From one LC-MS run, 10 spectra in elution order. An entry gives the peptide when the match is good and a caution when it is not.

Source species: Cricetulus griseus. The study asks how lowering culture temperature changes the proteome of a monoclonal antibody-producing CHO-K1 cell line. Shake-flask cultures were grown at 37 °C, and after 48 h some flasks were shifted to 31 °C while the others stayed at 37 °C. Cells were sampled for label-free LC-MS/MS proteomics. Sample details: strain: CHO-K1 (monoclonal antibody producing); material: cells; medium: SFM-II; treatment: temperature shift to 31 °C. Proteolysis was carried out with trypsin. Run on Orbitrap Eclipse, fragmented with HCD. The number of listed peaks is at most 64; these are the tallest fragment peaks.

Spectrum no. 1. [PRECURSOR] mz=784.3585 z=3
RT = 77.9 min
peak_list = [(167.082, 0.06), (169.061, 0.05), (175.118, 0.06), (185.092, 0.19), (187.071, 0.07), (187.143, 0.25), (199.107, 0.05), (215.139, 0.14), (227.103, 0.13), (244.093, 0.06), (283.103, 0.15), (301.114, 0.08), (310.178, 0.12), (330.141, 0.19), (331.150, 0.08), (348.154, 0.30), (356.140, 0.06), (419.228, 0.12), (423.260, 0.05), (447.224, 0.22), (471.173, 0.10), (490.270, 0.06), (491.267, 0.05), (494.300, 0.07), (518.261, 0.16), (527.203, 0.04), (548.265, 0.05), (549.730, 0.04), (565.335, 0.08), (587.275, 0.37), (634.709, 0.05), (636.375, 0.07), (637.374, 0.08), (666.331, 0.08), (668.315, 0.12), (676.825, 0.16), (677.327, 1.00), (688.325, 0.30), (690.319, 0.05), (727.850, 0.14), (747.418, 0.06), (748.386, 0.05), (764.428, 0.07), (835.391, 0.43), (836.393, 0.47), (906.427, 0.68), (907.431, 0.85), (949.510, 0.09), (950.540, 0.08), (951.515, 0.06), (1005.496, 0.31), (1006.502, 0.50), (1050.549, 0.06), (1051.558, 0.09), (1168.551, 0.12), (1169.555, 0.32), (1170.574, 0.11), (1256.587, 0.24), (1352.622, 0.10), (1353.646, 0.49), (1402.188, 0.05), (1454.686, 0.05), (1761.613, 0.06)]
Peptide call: EGNPEEDLTADQ[Deamidated]TNAQAAALYK with an M+1 precursor (65%); or EGNPEEDLTADQTNAQAAALYK with an M+2 precursor (15%); or EGNPEEDLTADQTN[Deamidated]AQAAALYK with an M+1 precursor (5%)
Deamidation and a 13C precursor both add about 1 Da.
Fragment ions for the first candidate:
169.061: b2-H2O
187.071: b2
283.103: b3-H2O
301.114: b3
310.178: y2
423.260: y3
494.300: y4
565.335: y5
636.375: y6
637.374: y6 isotope
764.428: y7
949.510: y9
1050.549: y10
1051.558: y10 isotope

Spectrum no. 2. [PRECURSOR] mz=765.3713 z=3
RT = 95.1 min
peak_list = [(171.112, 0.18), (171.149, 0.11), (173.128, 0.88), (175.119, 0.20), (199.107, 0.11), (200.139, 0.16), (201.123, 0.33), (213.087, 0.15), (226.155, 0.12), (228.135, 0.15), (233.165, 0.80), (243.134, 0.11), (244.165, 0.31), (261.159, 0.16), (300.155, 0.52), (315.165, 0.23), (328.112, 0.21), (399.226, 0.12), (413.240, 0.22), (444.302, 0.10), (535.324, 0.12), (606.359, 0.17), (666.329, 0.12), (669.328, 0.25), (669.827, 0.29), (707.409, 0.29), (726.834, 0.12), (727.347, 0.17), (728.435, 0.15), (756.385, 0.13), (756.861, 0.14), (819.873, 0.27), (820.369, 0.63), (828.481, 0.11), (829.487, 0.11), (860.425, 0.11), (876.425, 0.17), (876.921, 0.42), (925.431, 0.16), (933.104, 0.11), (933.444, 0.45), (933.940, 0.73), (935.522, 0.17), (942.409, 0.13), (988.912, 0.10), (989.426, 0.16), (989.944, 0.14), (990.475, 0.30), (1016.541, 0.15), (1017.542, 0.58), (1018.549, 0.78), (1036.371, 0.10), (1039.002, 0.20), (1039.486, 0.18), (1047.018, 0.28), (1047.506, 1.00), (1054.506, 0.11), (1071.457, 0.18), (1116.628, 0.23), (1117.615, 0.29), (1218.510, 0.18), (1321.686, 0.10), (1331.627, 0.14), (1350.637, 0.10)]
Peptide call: TVNLN[Deamidated]LWDTAGQEEYDRLR (75%); or TVNLNLWDTAGQ[Deamidated]EEYDRLR (5%)
Too few site-determining ions to place the modification firmly.
Fragment ions for the first candidate:
173.128: a2
175.119: y1
201.123: b2
315.165: b3
444.302: y3
669.328: y11^2
669.827: y11^2 isotope
726.834: y12^2
819.873: y13^2
876.425: y14^2
925.431: y15-NH3^2
933.940: y15^2
990.475: y16^2
1039.002: y17-NH3^2
1047.506: y17^2

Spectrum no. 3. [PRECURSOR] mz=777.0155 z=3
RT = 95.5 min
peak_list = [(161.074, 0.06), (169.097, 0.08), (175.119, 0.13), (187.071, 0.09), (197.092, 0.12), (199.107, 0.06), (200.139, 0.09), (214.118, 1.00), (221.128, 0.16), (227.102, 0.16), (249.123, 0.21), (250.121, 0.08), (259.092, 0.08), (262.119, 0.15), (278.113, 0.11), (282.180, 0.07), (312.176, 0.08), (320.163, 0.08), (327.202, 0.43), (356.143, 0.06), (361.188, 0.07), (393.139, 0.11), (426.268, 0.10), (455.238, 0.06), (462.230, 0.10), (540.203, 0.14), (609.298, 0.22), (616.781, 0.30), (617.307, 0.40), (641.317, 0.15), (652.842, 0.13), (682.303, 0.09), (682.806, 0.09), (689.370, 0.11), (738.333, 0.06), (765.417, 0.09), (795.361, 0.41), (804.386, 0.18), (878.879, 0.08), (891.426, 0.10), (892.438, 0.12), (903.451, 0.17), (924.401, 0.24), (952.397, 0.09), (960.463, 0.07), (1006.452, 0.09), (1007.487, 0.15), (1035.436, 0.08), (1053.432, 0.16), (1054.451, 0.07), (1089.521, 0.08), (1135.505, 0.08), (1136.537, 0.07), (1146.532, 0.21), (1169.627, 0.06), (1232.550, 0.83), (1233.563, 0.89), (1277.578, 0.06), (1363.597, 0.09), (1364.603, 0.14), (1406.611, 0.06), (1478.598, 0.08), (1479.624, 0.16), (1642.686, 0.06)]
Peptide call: VNIVFN[Deamidated]YDMPEDSDTYLHR (90%)
Fragment ions:
175.119: y1
197.092: b2-NH3
214.118: b2
312.176: y2
327.202: b3
426.268: b4
616.781: y10^2
682.303: y11^2
682.806: y11^2 isotope
689.370: y5
804.386: y6
891.426: y7
952.397: y15^2
1006.452: y8
1135.505: y9
1232.550: y10
1233.563: y10 isotope
1363.597: y11
1364.603: y11 isotope
1478.598: y12

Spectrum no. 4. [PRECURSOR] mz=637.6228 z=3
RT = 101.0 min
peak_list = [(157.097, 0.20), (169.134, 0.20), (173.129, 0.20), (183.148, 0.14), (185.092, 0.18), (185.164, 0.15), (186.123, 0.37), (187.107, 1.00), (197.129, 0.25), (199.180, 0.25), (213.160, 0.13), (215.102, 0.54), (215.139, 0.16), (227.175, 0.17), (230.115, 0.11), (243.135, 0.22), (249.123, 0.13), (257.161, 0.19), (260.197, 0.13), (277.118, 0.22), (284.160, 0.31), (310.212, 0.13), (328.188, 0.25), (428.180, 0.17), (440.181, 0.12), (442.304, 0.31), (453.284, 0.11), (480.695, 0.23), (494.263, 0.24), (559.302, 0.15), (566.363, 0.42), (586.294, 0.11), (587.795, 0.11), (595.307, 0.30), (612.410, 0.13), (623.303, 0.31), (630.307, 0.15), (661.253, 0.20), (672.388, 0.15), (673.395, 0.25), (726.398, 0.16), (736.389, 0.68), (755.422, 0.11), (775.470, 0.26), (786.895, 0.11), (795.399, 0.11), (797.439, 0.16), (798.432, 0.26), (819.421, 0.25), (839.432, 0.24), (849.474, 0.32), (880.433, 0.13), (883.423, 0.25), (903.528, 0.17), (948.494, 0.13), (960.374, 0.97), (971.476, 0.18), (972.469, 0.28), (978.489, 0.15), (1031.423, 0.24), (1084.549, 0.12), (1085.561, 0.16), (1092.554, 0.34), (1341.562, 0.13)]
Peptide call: DVLIEFYAPW[Oxidation]C[Carbamidomethyl]GHC[Carbamidomethyl]K (30%); or DVLIEFYAP[Oxidation]WC[Carbamidomethyl]GHC[Carbamidomethyl]K (10%)
Too few site-determining ions to place the modification firmly.
Fragment ions for the first candidate:
187.107: a2
215.102: b2
328.188: b3
440.181: EFY internal
480.695: y7^2
661.253: y5
880.433: b7
960.374: y7
1031.423: y8
1341.562: y10

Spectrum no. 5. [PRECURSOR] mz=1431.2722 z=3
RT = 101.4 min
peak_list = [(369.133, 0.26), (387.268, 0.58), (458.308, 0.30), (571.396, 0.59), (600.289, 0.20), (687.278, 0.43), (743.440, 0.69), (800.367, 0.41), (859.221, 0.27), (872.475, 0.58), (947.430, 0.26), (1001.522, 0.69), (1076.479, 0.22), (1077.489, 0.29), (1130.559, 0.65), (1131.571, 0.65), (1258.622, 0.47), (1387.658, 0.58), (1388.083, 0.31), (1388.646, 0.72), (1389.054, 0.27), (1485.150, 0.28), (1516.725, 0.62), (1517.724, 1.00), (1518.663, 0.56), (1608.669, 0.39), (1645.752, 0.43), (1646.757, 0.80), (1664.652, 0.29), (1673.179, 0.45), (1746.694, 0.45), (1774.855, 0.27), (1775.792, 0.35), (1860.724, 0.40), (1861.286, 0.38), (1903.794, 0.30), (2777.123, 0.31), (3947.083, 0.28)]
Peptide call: LAEEEDLFESC[Carbamidomethyl]GHPEEEEEEEQ[Deamidated]EEEQEEEGDLALVR (90%)
Fragment ions:
387.268: y3
458.308: y4
571.396: y5
687.278: b6
743.440: y7
800.367: b7
872.475: y8
947.430: b8
1001.522: y9
1076.479: b9
1077.489: b9 isotope
1130.559: y10
1131.571: y10 isotope
1258.622: y11
1387.658: y12
1388.083: y23^2
1516.725: y13
1517.724: y13 isotope
1608.669: y27^2
1645.752: y14
1646.757: y14 isotope
1664.652: y28-NH3^2
1673.179: y28^2
1746.694: y29^2
1860.724: y31^2

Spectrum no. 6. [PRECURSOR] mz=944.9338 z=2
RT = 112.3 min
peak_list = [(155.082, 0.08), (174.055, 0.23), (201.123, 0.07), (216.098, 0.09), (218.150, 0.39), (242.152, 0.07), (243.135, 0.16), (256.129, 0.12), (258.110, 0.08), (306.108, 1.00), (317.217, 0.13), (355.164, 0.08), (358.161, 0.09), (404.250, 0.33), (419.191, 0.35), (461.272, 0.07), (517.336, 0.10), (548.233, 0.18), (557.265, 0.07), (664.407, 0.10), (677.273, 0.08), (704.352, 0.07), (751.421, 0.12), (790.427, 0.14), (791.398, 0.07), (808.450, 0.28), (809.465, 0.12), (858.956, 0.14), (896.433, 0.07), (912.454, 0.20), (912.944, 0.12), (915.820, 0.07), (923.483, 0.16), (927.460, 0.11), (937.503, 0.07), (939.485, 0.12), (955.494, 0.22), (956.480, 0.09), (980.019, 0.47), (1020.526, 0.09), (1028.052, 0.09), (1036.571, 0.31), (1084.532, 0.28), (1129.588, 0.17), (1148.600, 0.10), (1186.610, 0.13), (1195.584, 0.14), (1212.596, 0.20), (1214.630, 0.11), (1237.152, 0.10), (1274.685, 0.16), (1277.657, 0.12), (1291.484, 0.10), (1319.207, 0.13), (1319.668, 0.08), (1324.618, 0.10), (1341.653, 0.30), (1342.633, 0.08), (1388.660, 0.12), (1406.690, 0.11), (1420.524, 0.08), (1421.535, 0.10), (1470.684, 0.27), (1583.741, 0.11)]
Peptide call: SW[Dioxidation]IEEQEM[Oxidation]GSFLSVAK (90%)
Fragment ions:
201.123: y2-NH3
218.150: y2
243.135: IE internal
258.110: EQ internal
306.108: b2
317.217: y3
404.250: y4
419.191: b3
517.336: y5
548.233: b4
664.407: y6
677.273: b5
751.421: y7
808.450: y8
955.494: y9
1084.532: y10
1148.600: y11-CH4SO
1195.584: y11-NH3
1212.596: y11
1324.618: y12-NH3
1341.653: y12
1470.684: y13
1583.741: y14

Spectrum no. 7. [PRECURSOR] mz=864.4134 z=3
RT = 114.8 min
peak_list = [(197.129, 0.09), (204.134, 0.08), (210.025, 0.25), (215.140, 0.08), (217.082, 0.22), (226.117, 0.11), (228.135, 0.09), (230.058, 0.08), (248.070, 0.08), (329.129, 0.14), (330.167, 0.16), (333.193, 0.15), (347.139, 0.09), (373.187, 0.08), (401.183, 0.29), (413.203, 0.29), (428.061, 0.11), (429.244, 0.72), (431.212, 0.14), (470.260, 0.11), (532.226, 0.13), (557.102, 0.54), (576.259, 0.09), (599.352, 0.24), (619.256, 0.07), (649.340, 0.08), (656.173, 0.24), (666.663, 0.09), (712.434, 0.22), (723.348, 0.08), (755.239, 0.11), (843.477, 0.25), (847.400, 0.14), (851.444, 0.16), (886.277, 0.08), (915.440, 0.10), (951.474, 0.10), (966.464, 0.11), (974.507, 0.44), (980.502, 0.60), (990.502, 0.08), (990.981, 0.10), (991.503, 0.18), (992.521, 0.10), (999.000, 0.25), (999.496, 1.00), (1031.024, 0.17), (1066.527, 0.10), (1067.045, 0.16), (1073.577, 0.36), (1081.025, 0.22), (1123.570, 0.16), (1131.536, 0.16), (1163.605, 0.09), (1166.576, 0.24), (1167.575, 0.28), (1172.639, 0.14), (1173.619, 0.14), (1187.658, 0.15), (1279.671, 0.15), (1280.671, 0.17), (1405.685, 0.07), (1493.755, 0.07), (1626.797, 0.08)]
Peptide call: no reliable match

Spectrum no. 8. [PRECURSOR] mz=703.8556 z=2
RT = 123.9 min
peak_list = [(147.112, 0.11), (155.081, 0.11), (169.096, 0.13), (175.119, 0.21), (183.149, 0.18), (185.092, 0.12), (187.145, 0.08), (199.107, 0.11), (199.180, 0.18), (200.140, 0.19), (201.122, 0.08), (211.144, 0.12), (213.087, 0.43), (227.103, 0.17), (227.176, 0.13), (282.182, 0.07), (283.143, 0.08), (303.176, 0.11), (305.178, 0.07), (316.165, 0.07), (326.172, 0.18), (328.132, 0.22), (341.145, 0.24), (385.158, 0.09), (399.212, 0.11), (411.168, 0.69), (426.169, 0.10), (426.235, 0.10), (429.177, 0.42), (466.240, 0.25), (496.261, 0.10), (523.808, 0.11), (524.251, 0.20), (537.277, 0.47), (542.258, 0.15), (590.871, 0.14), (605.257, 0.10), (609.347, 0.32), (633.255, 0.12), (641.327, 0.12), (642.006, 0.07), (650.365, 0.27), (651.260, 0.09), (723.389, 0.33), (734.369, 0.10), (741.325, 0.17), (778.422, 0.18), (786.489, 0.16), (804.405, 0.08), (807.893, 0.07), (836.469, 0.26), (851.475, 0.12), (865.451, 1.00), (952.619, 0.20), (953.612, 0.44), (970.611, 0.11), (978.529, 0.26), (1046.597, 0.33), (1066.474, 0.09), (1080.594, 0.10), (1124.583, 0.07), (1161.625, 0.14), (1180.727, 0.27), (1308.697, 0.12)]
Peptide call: C[Pyro-carbamidomethyl]LATLSQIAYQR (70%)
Fragment ions:
175.119: y1
303.176: y2
328.132: b3
411.168: b4-H2O
429.177: b4
466.240: y3
524.251: b5-H2O
537.277: y4
542.258: b5
650.365: y5
778.422: y6
865.451: y7
978.529: y8

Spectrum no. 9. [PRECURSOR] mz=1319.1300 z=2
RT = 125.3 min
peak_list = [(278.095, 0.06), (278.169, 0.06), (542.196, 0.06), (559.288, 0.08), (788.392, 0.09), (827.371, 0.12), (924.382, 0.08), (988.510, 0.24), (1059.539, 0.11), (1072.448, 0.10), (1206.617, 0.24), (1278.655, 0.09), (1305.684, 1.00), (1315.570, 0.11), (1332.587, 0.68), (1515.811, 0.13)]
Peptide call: KIGYNPDTVAFVPISGWNGDNMLE (90%)
Fragment ions:
559.288: b5-NH3
788.392: b7
988.510: b9
1059.539: b10
1206.617: b11
1305.684: b12
1315.570: y12-NH3
1332.587: y12
1515.811: b14

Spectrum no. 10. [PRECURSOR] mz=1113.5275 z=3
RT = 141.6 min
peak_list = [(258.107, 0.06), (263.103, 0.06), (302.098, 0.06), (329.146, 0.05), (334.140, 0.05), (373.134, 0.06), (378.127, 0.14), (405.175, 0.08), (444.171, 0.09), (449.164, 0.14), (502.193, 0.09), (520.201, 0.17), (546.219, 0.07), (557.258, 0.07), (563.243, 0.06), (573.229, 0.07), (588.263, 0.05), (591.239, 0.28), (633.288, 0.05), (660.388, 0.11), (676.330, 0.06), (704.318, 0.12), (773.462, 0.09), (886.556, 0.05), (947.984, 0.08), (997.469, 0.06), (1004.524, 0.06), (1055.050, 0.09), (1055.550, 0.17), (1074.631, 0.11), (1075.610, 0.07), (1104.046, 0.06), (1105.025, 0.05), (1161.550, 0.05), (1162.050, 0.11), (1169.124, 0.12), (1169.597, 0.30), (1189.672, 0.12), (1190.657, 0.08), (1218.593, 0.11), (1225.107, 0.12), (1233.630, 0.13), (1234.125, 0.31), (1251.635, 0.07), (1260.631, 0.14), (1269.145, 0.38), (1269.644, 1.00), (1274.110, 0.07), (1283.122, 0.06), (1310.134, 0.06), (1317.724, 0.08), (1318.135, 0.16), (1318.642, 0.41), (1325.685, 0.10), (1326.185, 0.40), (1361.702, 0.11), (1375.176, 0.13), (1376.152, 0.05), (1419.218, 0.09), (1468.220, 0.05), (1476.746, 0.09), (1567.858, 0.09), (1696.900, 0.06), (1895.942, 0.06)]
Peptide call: AAFDDAIAELDTLS[Phospho]EESYKDSTLIMQLLR (95%)
Fragment ions:
302.098: DDA internal
334.140: AFD internal
378.127: FDD internal
405.175: b4
449.164: AFDD internal
502.193: b5-H2O
520.201: b5
563.243: a6
573.229: b6-H2O
591.239: b6
660.388: y5
676.330: a7
704.318: b7
773.462: y6
886.556: y7
947.984: y16-H3PO4^2
1004.524: y17-H3PO4^2
1055.050: y18-H3PO4^2
1055.550: y18-H3PO4^2 isotope
1074.631: y9
1104.046: y18^2
1161.550: y19^2
1162.050: y19^2 isotope
1169.124: y20-H3PO4^2
1189.672: y10
1233.630: y21-H3PO4^2
1234.125: y21-H3PO4^2 isotope
1269.145: y22-H3PO4^2
1269.644: y22-H3PO4^2 isotope
1274.110: y21-NH3^2
1318.135: y22^2
1318.642: y22^2 isotope
1325.685: y23-H3PO4^2
1567.858: y13
1696.900: y14